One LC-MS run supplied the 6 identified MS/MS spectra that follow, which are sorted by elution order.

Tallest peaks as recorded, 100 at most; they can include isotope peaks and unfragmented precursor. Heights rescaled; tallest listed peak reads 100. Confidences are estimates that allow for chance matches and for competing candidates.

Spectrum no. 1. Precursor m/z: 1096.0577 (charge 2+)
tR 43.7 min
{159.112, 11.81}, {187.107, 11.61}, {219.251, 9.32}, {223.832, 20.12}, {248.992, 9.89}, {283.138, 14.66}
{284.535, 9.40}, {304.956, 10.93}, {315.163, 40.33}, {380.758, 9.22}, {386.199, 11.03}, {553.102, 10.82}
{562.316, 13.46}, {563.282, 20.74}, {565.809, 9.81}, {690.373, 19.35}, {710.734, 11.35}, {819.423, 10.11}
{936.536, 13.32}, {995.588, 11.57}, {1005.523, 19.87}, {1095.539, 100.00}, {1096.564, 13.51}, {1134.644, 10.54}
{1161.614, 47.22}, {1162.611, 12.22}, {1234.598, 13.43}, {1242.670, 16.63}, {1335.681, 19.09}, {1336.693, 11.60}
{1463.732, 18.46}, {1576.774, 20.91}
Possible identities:
  SVQATQLQTTQSVEGATGSAVK, 90%
PTMs: none
Fragment ions:
- 159.112: a2
- 187.107: b2
- 315.163: b3
- 386.199: b4
- 562.316: y6
- 690.373: y8
- 819.423: y9
- 1005.523: y11
- 1234.598: y13
- 1335.681: y14
- 1336.693: y14 iso1
- 1463.732: y15

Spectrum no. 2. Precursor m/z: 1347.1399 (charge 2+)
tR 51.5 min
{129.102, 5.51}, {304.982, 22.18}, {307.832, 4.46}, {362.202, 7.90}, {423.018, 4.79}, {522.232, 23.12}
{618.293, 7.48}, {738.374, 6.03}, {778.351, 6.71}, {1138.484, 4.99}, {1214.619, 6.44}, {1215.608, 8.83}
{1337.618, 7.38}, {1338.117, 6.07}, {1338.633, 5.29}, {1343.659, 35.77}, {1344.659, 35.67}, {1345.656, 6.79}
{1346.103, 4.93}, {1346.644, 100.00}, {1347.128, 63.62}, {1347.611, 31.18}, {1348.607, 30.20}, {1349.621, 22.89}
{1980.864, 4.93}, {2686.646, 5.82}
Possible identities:
  WSSTRPEVASIEPLGSSEQQC(cam)SQK with an M+2 precursor, 90%
PTMs: carbamidomethylation on C21 | Protein: Nuclear pore membrane glycoprotein 210 (Nup210, Q9QY81) | Location: 56-79
Fragment ions:
- 129.102: y1-18
- 362.202: y3
- 522.232: y4
- 618.293: b5
- 778.351: y6
- 1138.484: y10
- 1214.619: b11
- 1337.618: precursor-17(2+)
- 1338.117: precursor-17(2+) iso1
- 1343.659: b12
- 1344.659: b12 iso1
- 1345.656: b12 iso2

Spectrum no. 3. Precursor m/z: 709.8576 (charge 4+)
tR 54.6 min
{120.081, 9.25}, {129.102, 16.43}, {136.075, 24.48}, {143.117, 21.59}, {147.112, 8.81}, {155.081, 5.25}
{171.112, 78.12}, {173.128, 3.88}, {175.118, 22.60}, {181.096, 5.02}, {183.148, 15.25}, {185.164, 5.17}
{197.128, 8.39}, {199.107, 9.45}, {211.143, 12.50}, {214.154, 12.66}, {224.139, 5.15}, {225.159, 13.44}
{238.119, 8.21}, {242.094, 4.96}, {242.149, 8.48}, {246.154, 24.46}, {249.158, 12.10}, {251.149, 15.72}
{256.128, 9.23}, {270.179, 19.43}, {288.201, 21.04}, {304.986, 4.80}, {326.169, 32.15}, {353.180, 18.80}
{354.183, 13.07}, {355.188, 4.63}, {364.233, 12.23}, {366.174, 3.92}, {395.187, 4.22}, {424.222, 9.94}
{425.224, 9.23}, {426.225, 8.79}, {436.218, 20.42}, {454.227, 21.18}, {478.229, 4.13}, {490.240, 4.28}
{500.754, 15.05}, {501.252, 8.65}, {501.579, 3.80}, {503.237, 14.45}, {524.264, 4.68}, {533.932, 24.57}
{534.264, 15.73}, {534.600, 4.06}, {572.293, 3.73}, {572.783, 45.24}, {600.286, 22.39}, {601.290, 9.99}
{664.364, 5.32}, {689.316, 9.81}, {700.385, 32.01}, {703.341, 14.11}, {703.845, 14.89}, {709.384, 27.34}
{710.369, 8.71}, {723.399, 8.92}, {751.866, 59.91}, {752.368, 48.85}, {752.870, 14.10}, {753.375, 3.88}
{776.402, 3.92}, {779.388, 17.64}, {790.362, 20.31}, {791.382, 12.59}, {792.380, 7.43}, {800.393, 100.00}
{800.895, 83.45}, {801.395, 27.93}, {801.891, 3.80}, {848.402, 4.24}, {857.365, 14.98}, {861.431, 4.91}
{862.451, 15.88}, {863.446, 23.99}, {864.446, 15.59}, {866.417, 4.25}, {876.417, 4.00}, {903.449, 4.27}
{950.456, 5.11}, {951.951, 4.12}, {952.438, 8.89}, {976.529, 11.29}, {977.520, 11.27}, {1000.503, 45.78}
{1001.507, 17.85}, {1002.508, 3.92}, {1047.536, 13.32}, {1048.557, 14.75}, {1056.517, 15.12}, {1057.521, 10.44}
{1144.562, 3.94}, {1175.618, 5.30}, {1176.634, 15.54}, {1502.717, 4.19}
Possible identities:
  VAVPTGPTPLDSTPPGGGPHPLTGQEEAR with an M+1 precursor, 99%
PTMs: none | Protein: Ubiquitin carboxyl-terminal hydrolase 19 (Usp19, Q3UJD6) | Location: 437-465
Fragment ions:
- 143.117: a2
- 155.081: internal GP
- 171.112: b2
- 175.118: y1
- 181.096: internal PT-18
- 183.148: internal PL-28
- 197.128: internal VP
- 199.107: internal PT
- 211.143: internal PL
- 238.119: internal PTG-18
- 246.154: y2
- 256.128: internal PTG
- 270.179: b3
- 326.169: internal PLD
- 353.180: internal PTGP
- 366.174: internal PPGGG
- 454.227: internal PTGPT
- 500.754: y9(2+)
- 501.252: y9(2+) iso1
- 501.579: y15(3+)
- 503.237: internal PGGGPH
- 524.264: internal PTPLD
- 533.932: y16(3+)
- 534.264: y16(3+) iso1
- 534.600: y16(3+) iso2
- 689.316: y6
- 703.341: y14(2+)
- 703.845: y14(2+) iso1
- 723.399: b8
- 751.866: y15(2+)
- 752.368: y15(2+) iso1
- 752.870: y15(2+) iso2
- 753.375: y15(2+) iso3
- 790.362: y7
- 791.382: y16-18(2+)
- 800.393: y16(2+)
- 800.895: y16(2+) iso1
- 801.395: y16(2+) iso2
- 801.891: y16(2+) iso3
- 903.449: y8
- 951.951: y19(2+)
- 1000.503: y9
- 1001.507: y9 iso1
- 1002.508: y9 iso2
- 1048.557: b11
- 1502.717: y15

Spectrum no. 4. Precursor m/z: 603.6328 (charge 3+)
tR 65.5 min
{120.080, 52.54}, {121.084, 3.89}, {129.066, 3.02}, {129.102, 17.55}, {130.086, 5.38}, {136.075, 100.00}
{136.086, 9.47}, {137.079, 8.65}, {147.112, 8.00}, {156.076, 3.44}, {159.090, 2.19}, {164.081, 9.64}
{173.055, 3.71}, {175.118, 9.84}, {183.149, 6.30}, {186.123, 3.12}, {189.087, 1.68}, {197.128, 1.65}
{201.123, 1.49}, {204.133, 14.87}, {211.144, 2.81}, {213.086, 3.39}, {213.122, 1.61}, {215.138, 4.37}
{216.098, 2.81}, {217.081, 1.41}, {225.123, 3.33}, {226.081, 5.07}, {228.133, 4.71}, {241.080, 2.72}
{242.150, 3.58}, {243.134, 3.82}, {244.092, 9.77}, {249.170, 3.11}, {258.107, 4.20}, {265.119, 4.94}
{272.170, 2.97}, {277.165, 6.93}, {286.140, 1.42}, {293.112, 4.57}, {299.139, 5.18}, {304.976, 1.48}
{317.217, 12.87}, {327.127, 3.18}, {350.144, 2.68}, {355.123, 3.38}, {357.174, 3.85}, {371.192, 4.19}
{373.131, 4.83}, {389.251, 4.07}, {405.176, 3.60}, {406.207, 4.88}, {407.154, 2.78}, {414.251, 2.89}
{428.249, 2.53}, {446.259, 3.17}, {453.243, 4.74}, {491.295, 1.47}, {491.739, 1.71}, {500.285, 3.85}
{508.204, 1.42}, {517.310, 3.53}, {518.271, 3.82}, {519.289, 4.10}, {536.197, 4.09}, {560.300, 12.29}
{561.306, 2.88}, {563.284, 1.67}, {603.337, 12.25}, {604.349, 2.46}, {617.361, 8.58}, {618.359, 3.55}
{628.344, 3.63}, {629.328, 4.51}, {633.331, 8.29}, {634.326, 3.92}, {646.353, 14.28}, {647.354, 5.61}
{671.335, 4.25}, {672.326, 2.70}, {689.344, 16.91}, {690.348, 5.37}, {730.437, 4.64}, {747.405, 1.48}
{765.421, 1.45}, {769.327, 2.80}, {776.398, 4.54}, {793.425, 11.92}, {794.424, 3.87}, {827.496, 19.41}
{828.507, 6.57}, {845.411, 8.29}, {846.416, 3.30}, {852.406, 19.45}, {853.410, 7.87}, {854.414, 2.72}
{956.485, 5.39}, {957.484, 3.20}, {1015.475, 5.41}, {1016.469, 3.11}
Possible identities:
  KFLQEFYYENELGK with an M+1 precursor, 99%
PTMs: none | Protein: DNA replication licensing factor MCM7 (Mcm7, Q61881) | Location: 15-28
Fragment ions:
- 120.080: imm F
- 121.084: imm F iso1
- 129.102: y1-18
- 130.086: y1-17
- 136.075: imm Y
- 137.079: imm Y iso1
- 147.112: y1
- 186.123: b3-18(2+)
- 204.133: y2
- 215.138: internal EL-28
- 216.098: internal EN-28
- 225.123: internal EL-18
- 226.081: internal EN-18
- 242.150: internal LQ
- 243.134: internal EL
- 244.092: internal EN
- 258.107: internal QE
- 265.119: internal YE-28
- 293.112: internal YE
- 317.217: y3
- 355.123: internal ENE-18
- 357.174: internal NEL
- 371.192: internal LQE
- 373.131: internal ENE
- 389.251: b3
- 405.176: internal QEF
- 407.154: internal YEN
- 428.249: y4-18
- 446.259: y4
- 500.285: b4-17
- 517.310: b4
- 536.197: internal YENE
- 560.300: y5
- 561.306: y5 iso1
- 618.359: a5
- 628.344: b5-18
- 629.328: b5-17
- 646.353: b5
- 647.354: b5 iso1
- 671.335: y6-18
- 689.344: y6
- 690.348: y6 iso1
- 765.421: a6
- 776.398: b6-17
- 793.425: b6
- 794.424: b6 iso1
- 852.406: y7
- 853.410: y7 iso1
- 854.414: y7 iso2
- 956.485: b7
- 957.484: b7 iso1
- 1015.475: y8
- 1016.469: y8 iso1

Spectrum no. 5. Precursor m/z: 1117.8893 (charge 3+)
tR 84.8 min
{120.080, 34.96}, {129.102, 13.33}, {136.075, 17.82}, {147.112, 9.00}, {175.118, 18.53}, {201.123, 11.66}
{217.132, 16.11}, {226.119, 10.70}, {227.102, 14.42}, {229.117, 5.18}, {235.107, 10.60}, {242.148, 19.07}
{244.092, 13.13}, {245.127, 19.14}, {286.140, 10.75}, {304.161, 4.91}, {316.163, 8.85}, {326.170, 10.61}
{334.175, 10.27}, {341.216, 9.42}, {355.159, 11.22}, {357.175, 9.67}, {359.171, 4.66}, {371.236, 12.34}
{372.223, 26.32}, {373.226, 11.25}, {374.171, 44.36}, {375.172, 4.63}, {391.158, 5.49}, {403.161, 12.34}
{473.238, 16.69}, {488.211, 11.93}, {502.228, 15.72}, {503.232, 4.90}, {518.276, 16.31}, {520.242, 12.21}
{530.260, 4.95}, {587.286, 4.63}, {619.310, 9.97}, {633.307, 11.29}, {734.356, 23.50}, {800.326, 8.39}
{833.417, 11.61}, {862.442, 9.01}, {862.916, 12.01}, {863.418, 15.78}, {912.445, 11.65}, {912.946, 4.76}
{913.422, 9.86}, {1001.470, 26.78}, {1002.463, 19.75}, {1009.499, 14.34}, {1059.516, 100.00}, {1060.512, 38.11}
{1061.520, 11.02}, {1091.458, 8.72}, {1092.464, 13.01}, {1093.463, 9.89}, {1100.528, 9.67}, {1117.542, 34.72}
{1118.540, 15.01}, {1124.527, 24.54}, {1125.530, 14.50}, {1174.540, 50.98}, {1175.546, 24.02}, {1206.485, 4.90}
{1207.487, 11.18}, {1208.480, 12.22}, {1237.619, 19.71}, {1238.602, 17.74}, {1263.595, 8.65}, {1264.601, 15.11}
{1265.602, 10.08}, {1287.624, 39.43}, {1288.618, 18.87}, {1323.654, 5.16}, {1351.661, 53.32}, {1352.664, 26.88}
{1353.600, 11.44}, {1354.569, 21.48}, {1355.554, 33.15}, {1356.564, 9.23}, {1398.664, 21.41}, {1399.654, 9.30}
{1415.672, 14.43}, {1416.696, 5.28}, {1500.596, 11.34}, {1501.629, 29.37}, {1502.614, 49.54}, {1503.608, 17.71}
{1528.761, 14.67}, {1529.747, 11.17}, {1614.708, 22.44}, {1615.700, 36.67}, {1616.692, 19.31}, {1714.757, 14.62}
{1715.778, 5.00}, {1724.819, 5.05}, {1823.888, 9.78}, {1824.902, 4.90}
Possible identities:
  LTRPGSSYFN(deam)LNPFEVLQIDPEVTDEEIK, 98%
PTMs: deamidation on N10 | Protein: DnaJ homolog subfamily C member 8 (Dnajc8, Q6NZB0) | Location: 46-74
Fragment ions:
- 120.080: imm F
- 129.102: y1-18
- 136.075: imm Y
- 147.112: y1
- 326.170: internal IDP
- 341.216: internal VLQ
- 357.175: internal QID
- 359.171: y6-17(2+)
- 371.236: b3
- 374.171: internal PFE
- 375.172: internal PFE iso1
- 473.238: internal PFEV
- 488.211: internal NPFE
- 518.276: y4
- 530.260: y9(2+)
- 619.310: b11(2+)
- 633.307: y5
- 734.356: y6
- 833.417: y7
- 862.442: b8
- 862.916: b15(2+)
- 863.418: b15(2+) iso1
- 912.445: b16(2+)
- 912.946: b16(2+) iso1
- 1009.499: b9
- 1059.516: y9
- 1060.512: y9 iso1
- 1061.520: y9 iso2
- 1124.527: b10
- 1125.530: b10 iso1
- 1174.540: y10
- 1175.546: y10 iso1
- 1237.619: b11
- 1287.624: y11
- 1288.618: y11 iso1
- 1323.654: a12
- 1351.661: b12
- 1352.664: b12 iso1
- 1398.664: y12-17
- 1415.672: y12
- 1528.761: y13
- 1724.819: b15
- 1823.888: b16
- 1824.902: b16 iso1

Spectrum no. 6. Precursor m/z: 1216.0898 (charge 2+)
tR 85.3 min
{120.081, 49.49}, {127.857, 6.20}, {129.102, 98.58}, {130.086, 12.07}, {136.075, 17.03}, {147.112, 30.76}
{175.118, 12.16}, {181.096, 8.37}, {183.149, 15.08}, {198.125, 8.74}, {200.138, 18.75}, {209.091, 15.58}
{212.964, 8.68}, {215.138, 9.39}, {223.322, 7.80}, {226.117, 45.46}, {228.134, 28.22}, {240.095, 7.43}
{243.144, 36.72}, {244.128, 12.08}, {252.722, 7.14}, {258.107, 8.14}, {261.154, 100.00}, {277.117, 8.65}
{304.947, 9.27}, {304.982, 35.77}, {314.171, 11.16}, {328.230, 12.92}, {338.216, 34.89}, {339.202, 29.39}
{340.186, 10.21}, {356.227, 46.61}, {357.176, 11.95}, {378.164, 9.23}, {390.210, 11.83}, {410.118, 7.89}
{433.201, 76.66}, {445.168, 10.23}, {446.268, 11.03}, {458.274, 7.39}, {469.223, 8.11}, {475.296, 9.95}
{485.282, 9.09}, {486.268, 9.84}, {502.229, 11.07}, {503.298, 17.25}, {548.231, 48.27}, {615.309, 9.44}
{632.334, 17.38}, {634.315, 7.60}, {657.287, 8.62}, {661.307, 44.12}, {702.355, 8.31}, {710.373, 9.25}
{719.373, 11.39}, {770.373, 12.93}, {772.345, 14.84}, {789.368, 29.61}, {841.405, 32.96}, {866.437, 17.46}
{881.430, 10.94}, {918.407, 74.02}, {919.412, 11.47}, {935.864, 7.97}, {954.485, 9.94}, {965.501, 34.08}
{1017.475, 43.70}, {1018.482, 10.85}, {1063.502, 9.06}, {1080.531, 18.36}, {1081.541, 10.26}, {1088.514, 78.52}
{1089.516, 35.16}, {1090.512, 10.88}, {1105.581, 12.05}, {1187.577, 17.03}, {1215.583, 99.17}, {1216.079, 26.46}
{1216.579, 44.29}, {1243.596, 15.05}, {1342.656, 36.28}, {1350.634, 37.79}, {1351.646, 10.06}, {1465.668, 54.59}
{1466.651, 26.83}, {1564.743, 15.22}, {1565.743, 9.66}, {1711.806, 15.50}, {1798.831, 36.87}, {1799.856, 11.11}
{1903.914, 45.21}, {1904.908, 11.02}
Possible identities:
  KNIFESFVDYVAVEQLDGDNK with an M+1 precursor, 99%
PTMs: none | Protein: Ubiquitin carboxyl-terminal hydrolase 7 (Usp7, Q6A4J8) | Location: 359-379
Fragment ions:
- 120.081: imm F
- 129.102: y1-18
- 130.086: y1-17
- 136.075: imm Y
- 147.112: y1
- 200.138: internal NI-28
- 226.117: b2-17
- 228.134: internal NI
- 240.095: internal EQ-18
- 243.144: b2
- 244.128: y2-17
- 258.107: internal EQ
- 261.154: y2
- 277.117: internal FE
- 328.230: a3
- 338.216: b3-18
- 339.202: b3-17
- 356.227: b3
- 357.176: internal VEQ
- 378.164: internal VDY
- 433.201: y4
- 475.296: a4
- 485.282: b4-18
- 486.268: b4-17
- 503.298: b4
- 548.231: y5
- 615.309: b5-17
- 632.334: b5
- 661.307: y6
- 719.373: b6
- 772.345: y7-17
- 789.368: y7
- 866.437: b7
- 918.407: y8
- 919.412: y8 iso1
- 965.501: b8
- 1017.475: y9
- 1018.482: y9 iso1
- 1063.502: b9-17
- 1080.531: b9
- 1081.541: b9 iso1
- 1088.514: y10
- 1089.516: y10 iso1
- 1090.512: y10 iso2
- 1187.577: y11
- 1215.583: precursor(2+)
- 1216.079: precursor(2+) iso1
- 1216.579: precursor(2+) iso2
- 1243.596: b10
- 1342.656: b11
- 1350.634: y12
- 1351.646: y12 iso1
- 1465.668: y13
- 1564.743: y14
- 1565.743: y14 iso1
- 1711.806: y15
- 1798.831: y16

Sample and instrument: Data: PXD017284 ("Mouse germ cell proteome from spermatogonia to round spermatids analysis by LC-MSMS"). Sampled organism(s): Mus musculus. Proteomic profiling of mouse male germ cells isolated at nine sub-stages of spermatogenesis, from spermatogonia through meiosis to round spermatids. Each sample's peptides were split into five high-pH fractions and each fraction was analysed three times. Lysis in urea/thiourea/SDS buffer, DTT reduction, IAM alkylation, trypsin digestion; high-pH reversed-phase fractionation into five fractions; Ultimate 3000 nanoLC with Q Exactive HF data-dependent MS/MS. The protein sample was treated with trypsin for digestion. Spectra were acquired by HCD fragmentation; the instrument was Q Exactive HF.